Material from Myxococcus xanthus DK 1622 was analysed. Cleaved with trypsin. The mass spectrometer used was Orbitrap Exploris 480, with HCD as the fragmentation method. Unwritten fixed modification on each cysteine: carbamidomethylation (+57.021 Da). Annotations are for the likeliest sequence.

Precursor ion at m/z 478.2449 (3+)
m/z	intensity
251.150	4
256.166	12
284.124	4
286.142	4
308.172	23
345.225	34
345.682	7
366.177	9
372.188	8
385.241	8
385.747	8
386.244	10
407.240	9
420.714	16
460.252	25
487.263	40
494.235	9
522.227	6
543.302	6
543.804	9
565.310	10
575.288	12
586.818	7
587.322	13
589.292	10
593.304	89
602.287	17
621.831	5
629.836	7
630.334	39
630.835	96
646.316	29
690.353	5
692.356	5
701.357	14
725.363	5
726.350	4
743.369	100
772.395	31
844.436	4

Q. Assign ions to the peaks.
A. [(345.225, "y3"), (460.252, "y4"), (589.292, "y5"), (646.316, "y6"), (743.369, "y7"), (372.188, "y7++"), (420.714, "y8++"), (308.172, "b3"), (407.240, "b4"), (593.304, "b6"), (690.353, "b7"), (345.682, "b7++"), (844.436, "b9"), (725.363, "y7-H2O"), (575.288, "b6-H2O"), (565.310, "a6"), (284.124, "int EGP"), (286.142, "int VEG")]

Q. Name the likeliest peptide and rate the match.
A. VHAVEGPPGEN(+0.98)GLR (0.99)